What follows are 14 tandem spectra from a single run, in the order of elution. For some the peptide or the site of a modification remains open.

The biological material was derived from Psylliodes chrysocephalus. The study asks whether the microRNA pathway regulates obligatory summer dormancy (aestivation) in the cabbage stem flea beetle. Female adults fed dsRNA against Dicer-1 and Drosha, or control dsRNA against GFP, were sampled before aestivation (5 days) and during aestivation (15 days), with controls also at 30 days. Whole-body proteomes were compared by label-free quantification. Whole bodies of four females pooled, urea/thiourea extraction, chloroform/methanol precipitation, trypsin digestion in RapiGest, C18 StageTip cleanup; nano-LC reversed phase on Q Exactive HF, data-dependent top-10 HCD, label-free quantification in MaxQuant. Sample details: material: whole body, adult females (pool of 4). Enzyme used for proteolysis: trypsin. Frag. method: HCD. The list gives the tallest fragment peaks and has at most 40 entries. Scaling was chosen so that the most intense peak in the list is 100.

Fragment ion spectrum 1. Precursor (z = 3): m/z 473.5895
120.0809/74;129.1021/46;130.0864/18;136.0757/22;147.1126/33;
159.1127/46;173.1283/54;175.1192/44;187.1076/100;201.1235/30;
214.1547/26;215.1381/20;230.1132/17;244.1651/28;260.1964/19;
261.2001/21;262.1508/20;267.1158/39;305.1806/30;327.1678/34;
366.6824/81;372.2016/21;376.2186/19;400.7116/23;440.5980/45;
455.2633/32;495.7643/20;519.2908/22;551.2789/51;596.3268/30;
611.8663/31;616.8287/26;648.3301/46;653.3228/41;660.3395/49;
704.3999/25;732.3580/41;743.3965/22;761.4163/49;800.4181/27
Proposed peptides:
1. VSLT(+27.99)TQLEDTKR (confidence 80%)
2. VSLTT(+27.99)QLEDTKR (confidence 5%)
3. another sequence or form (confidence 15%)
The doubt is over which residue is modified.
Species: Psylliodes chrysocephalus
Peak annotations, assuming the first:
ion	m/z
y1	175.1192
y4	519.2908
y5	648.3301
y6	761.4163
y8^2+	495.7643
y10^2+	616.8287
y11^2+	660.3395
b2	187.1076
y9-H2O^2+	551.2789
a2	159.1127

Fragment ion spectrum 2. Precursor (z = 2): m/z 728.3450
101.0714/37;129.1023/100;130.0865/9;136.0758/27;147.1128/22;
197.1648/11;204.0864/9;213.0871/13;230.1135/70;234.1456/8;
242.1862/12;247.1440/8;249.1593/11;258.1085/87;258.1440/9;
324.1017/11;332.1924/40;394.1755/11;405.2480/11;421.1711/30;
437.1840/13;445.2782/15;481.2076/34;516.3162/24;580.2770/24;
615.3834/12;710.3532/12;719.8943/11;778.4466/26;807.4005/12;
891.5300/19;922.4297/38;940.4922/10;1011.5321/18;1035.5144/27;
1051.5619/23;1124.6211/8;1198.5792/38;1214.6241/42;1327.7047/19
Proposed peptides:
1. (+57.02)-AEYIDNIVSC(+57.02)SK (confidence 60%)
2. AE(+57.02)YIDNIVSC(+57.02)SK (confidence 10%)
3. another sequence or form (confidence 30%)
The doubt is over which residue is modified.
Peak annotations, assuming the first:
ion	m/z
y1	147.1128
y2	234.1456
y3	394.1755
y4	481.2076
y5	580.2770
y7	807.4005
y8	922.4297
y9	1035.5144
y10	1198.5792
b2	258.1085
b3	421.1711
y1-H2O	129.1023
y1-NH3	130.0865
a1	101.0714
a2	230.1135
immonium Y	136.0758

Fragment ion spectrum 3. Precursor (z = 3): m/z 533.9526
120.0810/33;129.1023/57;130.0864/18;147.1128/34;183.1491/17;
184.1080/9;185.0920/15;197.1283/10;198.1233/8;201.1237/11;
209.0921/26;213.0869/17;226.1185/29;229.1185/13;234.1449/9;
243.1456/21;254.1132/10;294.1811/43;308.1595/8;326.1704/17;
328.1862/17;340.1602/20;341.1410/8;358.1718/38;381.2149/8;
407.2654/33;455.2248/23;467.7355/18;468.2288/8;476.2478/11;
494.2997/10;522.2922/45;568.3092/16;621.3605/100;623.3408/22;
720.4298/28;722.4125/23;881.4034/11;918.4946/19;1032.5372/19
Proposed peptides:
1. NKDPLND(-18.01)TVVDLFK (confidence 60%)
2. NKDPLNDT(-18.01)VVDLFK (confidence 25%)
The doubt is over which residue is modified.
Species: Psylliodes chrysocephalus
Peak annotations, assuming the first:
ion	m/z
y1	147.1128
y2	294.1811
y3	407.2654
y4	522.2922
y5	621.3605
y6	720.4298
y8	918.4946
y9	1032.5372
b2	243.1456
b3	358.1718
b4	455.2248
b5	568.3092
y1-H2O	129.1023
y1-NH3	130.0864
b2-NH3	226.1185
b3-H2O	340.1602
internal-DP-CO	185.0920
internal-TV	201.1237
internal-DP	213.0869
internal-DL	229.1185
internal-DPL	326.1704
internal-VDL	328.1862
immonium F	120.0810

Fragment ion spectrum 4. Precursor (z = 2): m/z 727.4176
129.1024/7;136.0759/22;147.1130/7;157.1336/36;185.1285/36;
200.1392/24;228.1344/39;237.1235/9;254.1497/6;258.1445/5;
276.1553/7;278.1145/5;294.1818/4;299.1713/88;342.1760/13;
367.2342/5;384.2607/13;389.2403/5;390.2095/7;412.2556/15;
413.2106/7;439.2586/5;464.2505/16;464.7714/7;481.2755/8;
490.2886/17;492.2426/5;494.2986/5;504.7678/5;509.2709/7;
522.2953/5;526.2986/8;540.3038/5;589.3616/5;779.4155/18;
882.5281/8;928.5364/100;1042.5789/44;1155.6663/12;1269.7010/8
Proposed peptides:
1. ALNLNPT(+27.99)LVTIEK (confidence 85%)
2. another sequence or form (confidence 15%)
Elemental formula: C65H112N16O21
Mass error: +1.3 ppm
Species: Psylliodes chrysocephalus
Peak annotations:
ion	m/z
y1	147.1130
y2	276.1553
y3	389.2403
y4	490.2886
y5	589.3616
y8	928.5364
y8^2+	464.7714
y9	1042.5789
y10	1155.6663
y11	1269.7010
b2	185.1285
b3	299.1713
b4	412.2556
b5	526.2986
y1-H2O	129.1024
y2-H2O	258.1445
b5-NH3	509.2709
a2	157.1336
a4	384.2607
internal-LN-CO	200.1392
internal-LN	228.1344
internal-NLN	342.1760
internal-PT(+27.99)LV	439.2586
internal-PT(+27.99)LVT	540.3038

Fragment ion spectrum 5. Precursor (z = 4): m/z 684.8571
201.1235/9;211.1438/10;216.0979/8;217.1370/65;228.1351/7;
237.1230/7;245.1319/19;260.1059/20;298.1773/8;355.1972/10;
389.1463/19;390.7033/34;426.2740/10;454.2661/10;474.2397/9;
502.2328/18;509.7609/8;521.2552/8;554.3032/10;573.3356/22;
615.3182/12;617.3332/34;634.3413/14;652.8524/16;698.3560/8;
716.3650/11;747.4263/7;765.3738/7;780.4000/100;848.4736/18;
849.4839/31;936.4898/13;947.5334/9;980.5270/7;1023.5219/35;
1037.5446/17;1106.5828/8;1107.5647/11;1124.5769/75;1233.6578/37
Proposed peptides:
1. MQELITVEGTTNLAPISGVPEEHIR isolated at M+2 (confidence 70%)
2. MQELITVEGTTN(+0.98)LAPISGVPEEHIR isolated at M+1 (confidence 15%)
Deamidation and a 13C precursor both add about 1 Da.
Species: Psylliodes chrysocephalus
Peak annotations, assuming the first:
ion	m/z
y4	554.3032
y6	780.4000
y6^2+	390.7033
y8	936.4898
y9	1023.5219
y11	1233.6578
y11^2+	617.3332
y12^2+	652.8524
b2	260.1059
b3	389.1463
b4	502.2328
b5	615.3182
b6	716.3650
b6-H2O	698.3560
a4	474.2397
internal-TV	201.1235
internal-PI	211.1438
internal-TN	216.0979
internal-NL	228.1351
internal-PIS	298.1773
internal-PISG	355.1972
internal-PISGV	454.2661

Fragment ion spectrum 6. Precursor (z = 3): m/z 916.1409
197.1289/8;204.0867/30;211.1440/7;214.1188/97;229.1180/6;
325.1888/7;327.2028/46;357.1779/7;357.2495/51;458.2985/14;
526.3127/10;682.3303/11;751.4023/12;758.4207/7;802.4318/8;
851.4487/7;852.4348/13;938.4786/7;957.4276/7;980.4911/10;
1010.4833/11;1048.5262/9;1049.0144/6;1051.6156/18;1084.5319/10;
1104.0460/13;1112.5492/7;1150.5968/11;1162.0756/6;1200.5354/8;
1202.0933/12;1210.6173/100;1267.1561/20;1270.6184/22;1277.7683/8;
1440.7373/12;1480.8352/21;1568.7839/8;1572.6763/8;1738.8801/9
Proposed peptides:
1. NVLPVQGYHGIQGLWD(-18.01)TQNWTPLK (confidence 60%)
2. NVLPVQGYHGIQGLWDT(-18.01)QNWTPLK (confidence 25%)
3. another sequence or form (confidence 15%)
The doubt is over which residue is modified.
Species: Psylliodes chrysocephalus
Peak annotations, assuming the first:
ion	m/z
y3	357.2495
y4	458.2985
y6	758.4207
y9	1084.5319
y10	1270.6184
y12	1440.7373
y13	1568.7839
y15	1738.8801
y16^2+	938.4786
y18^2+	1048.5262
y19^2+	1112.5492
y20^2+	1162.0756
y21^2+	1210.6173
y22^2+	1267.1561
b2	214.1188
b3	327.2028
y19-NH3^2+	1104.0460
y21-NH3^2+	1202.0933
internal-PV	197.1289
internal-LP	211.1440
internal-PVQ	325.1888
internal-PVQGYH	682.3303

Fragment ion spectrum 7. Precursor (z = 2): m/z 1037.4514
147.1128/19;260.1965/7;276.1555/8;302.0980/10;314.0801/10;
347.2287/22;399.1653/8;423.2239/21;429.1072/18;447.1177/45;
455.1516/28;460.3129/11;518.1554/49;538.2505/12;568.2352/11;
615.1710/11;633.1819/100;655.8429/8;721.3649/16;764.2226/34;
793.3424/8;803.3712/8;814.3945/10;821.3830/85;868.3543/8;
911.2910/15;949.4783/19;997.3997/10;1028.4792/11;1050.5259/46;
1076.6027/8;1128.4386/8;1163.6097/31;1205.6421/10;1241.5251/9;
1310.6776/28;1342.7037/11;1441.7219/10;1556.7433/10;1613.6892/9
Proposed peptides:
1. C(+39.99)STDADMFITKPWDFEK (confidence 70%)
2. another sequence or form (confidence 30%)
Peak annotations:
ion	m/z
y1	147.1128
y2	276.1555
y3	423.2239
y4	538.2505
y6	821.3830
y7	949.4783
y8	1050.5259
y9	1163.6097
y10	1310.6776
y10^2+	655.8429
y11	1441.7219
y11^2+	721.3649
y12	1556.7433
y13^2+	814.3945
b4	447.1177
b5	518.1554
b6	633.1819
b7	764.2226
b8	911.2910
y6-H2O	803.3712
b3-H2O	314.0801
b4-H2O	429.1072
b6-H2O	615.1710
internal-DAD	302.0980
internal-PWD	399.1653

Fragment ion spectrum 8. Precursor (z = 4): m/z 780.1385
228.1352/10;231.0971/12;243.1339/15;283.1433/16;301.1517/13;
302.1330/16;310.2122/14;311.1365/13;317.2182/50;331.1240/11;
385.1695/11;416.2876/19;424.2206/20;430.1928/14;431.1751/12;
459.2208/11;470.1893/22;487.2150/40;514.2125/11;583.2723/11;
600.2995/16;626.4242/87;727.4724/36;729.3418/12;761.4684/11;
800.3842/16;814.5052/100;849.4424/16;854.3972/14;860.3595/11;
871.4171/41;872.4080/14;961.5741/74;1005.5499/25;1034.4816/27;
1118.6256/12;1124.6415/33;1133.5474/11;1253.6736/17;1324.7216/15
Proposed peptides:
1. GESNVIEAAYVQSDVTEAEYFSTPLVLGK isolated at M+1 (confidence 98%)
Elemental formula: C139H214N32O49
Species: Psylliodes chrysocephalus
Peak annotations:
ion	m/z
y3	317.2182
y4	416.2876
y6	626.4242
y7	727.4724
y8	814.5052
y9	961.5741
y10	1124.6415
y11	1253.6736
y12	1324.7216
b5	487.2150
b6	600.2995
b7	729.3418
b8	800.3842
b9	871.4171
b10	1034.4816
b11	1133.5474
b5-NH3	470.1893
b6-NH3	583.2723
b9-NH3	854.3972
a5	459.2208
internal-VQ	228.1352
internal-TE	231.0971
internal-IE	243.1339
internal-SNV	301.1517
internal-SDV	302.1330
internal-PLV	310.2122
internal-ESN	331.1240
internal-ESNV	430.1928
internal-TEAE	431.1751

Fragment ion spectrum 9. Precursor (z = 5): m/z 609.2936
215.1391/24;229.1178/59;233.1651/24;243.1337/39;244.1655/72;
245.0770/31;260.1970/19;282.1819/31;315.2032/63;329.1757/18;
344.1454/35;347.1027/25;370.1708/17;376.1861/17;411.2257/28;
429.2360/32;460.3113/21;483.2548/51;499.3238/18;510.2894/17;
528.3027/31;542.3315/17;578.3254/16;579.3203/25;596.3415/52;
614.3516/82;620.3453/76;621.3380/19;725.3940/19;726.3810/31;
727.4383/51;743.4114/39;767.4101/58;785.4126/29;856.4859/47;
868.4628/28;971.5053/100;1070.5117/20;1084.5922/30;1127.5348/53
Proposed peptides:
1. IESVVEQVGEC(+57.02)VEDIDLGSDTFC(+57.02)SLIK isolated at M+1 (confidence 90%)
Elemental formula: C129H209N31O49S2
Species: Psylliodes chrysocephalus
Peak annotations:
ion	m/z
y2	260.1970
y4	460.3113
y5	620.3453
y6	767.4101
y7	868.4628
y9	1070.5117
y10	1127.5348
b2	243.1337
b4	429.2360
b5	528.3027
b7	785.4126
b4-H2O	411.2257
b5-H2O	510.2894
a2	215.1391
internal-VED	344.1454
internal-GEC(+57.02)	347.1027

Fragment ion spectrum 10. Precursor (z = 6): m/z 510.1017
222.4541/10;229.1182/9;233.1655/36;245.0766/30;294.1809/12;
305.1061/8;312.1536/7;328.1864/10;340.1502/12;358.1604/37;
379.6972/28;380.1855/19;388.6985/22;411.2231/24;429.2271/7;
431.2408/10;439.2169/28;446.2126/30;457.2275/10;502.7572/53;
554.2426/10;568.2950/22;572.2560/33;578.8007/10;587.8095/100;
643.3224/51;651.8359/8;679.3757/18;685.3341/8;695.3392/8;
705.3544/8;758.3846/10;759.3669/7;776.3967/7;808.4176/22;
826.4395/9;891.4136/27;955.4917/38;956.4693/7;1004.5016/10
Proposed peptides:
1. EDLVDIFIVHTVEEIQGLIDAHHHFK isolated at M+1 (confidence 99%)
Elemental formula: C140H212N36O41
Species: Psylliodes chrysocephalus
Peak annotations:
ion	m/z
y2	294.1809
y3	431.2408
y4	568.2950
y5	705.3544
y6	776.3967
y6^2+	388.6985
y7	891.4136
y7^2+	446.2126
y8	1004.5016
y8^2+	502.7572
y10^2+	587.8095
y11^2+	651.8359
b2	245.0766
b3	358.1604
b4	457.2275
b5	572.2560
b6	685.3341
y6-NH3	759.3669
y6-NH3^2+	380.1855
y10-H2O^2+	578.8007
y11-NH3^2+	643.3224
b3-H2O	340.1502
b4-H2O	439.2169
b5-H2O	554.2426
internal-DL	229.1182
internal-DLV	328.1864

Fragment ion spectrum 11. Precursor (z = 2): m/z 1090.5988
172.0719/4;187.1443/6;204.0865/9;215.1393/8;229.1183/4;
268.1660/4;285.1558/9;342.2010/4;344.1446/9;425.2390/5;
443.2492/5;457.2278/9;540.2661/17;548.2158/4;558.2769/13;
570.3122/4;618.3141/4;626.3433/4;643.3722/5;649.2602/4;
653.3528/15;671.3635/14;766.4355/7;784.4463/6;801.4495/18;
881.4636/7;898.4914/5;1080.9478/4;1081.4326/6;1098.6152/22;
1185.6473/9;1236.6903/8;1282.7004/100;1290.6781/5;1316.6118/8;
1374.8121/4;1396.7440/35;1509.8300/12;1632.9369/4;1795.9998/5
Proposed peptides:
1. TLLDDLLNPSPSLPLS(+27.99)SITR (confidence 15%)
2. TLLDDLLNPSPSLPLSS(+27.99)ITR (confidence 15%)
3. TLLDDLLNPSPSLPLSSIT(+27.99)R (confidence 5%)
4. another sequence or form (confidence 65%)
The doubt is over which residue is modified.
Peak annotations, assuming the first:
ion	m/z
y7	801.4495
y10	1098.6152
y11	1185.6473
y12	1282.7004
y13	1396.7440
y14	1509.8300
b2	215.1393
b4	443.2492
b5	558.2769
b6	671.3635
b7	784.4463
b8	898.4914
b4-H2O	425.2390
b5-H2O	540.2661
b6-H2O	653.3528
b7-H2O	766.4355
b8-NH3	881.4636
a2	187.1443
internal-LD	229.1183
internal-LLD	342.2010
internal-LDD	344.1446
internal-LLDD	457.2278

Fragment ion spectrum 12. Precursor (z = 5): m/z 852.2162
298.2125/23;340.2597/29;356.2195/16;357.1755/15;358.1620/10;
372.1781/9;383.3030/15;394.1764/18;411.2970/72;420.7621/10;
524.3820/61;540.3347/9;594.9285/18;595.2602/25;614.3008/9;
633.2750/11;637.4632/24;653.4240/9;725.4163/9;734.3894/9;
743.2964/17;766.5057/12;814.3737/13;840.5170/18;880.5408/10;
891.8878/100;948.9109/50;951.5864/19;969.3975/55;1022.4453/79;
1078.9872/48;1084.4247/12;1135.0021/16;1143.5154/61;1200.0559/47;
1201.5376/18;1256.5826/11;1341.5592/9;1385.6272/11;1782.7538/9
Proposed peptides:
1. IILAIIENAC(+57.02)SSTVEEILELFNPC(+57.02)ALEKDPESFDSC(+57.02)K isolated at M+2 (confidence 99%)
Elemental formula: C185H296N44O64S3
Species: Psylliodes chrysocephalus
Peak annotations:
ion	m/z
y3	394.1764
y6	743.2964
y8	969.3975
y9	1084.4247
y11	1341.5592
y15	1782.7538
y15^2+	891.8878
y15^3+	594.9285
y16^2+	948.9109
y17^2+	1022.4453
y18^2+	1078.9872
y19^2+	1143.5154
y20^2+	1200.0559
y21^2+	1256.5826
y23^2+	1385.6272
b3	340.2597
b4	411.2970
b5	524.3820
b6	637.4632
b7	766.5057
b8	880.5408
b9	951.5864
y19-NH3^2+	1135.0021
a4	383.3030
internal-ILA	298.2125
internal-IIE	356.2195
internal-IEN	357.1755
internal-VEE	358.1620
internal-EEI	372.1781
y15^3+ M+1	595.2602

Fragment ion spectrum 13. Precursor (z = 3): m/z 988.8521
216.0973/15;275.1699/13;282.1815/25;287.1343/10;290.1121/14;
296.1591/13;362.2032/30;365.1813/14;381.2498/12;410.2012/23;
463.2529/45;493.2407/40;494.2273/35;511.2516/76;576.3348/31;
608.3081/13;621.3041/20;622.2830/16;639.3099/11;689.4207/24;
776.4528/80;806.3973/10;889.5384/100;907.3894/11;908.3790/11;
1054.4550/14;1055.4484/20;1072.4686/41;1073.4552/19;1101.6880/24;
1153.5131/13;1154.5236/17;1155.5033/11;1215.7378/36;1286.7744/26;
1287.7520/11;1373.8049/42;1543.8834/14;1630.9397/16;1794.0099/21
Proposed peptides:
1. ELANTQN(-17.03)GNFVYSGLSANLVLSLLTSGAK (confidence 30%)
2. ELANTQNGN(-17.03)FVYSGLSANLVLSLLTSGAK (confidence 30%)
3. ELANTQ(-17.03)NGNFVYSGLSANLVLSLLTSGAK (confidence 10%)
4. another sequence or form (confidence 30%)
The doubt is over which residue is modified.
Peak annotations, assuming the first:
ion	m/z
y3	275.1699
y4	362.2032
y5	463.2529
y6	576.3348
y7	689.4207
y8	776.4528
y9	889.5384
y11	1101.6880
y12	1215.7378
y13	1286.7744
y14	1373.8049
y17	1630.9397
y18	1794.0099
b10	1072.4686
b3-H2O	296.1591
b4-H2O	410.2012
b5-H2O	511.2516
b6-H2O	639.3099
b9-H2O	907.3894
b9-NH3	908.3790
b10-H2O	1054.4550
b10-NH3	1055.4484
b11-H2O	1153.5131
b11-NH3	1154.5236
internal-NT	216.0973
internal-ANT	287.1343

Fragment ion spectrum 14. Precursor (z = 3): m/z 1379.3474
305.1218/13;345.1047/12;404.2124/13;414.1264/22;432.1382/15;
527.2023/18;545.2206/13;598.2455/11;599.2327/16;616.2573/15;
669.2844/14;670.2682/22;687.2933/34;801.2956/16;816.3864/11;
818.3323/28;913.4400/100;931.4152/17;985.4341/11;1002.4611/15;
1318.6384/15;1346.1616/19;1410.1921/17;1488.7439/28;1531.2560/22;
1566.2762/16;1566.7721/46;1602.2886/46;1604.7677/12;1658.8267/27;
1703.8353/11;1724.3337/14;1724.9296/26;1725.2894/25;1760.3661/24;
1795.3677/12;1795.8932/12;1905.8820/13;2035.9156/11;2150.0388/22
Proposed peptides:
1. DNDSLAAMLAAEIQSDLLILMSDVDGIYN(+0.98)KPPWEEGAK isolated at M+2 (confidence 80%)
2. DNDSLAAMLAAEIQ(+0.98)SDLLILMSDVDGIYNKPPWEEGAK isolated at M+2 (confidence 10%)
Species: Psylliodes chrysocephalus
Peak annotations, assuming the first:
ion	m/z
y4	404.2124
y7	816.3864
y8	913.4400
y14	1604.7677
y15	1703.8353
y17	1905.8820
y24^2+	1346.1616
y25^2+	1410.1921
y27^2+	1531.2560
y28^2+	1566.7721
y29^2+	1602.2886
y30^2+	1658.8267
y31^2+	1724.3337
y33^2+	1795.3677
b3	345.1047
b4	432.1382
b5	545.2206
b6	616.2573
b7	687.2933
b8	818.3323
b9	931.4152
b10	1002.4611
b4-H2O	414.1264
b5-H2O	527.2023
b6-H2O	598.2455
b6-NH3	599.2327
b7-H2O	669.2844
b7-NH3	670.2682
b8-NH3	801.2956
b10-NH3	985.4341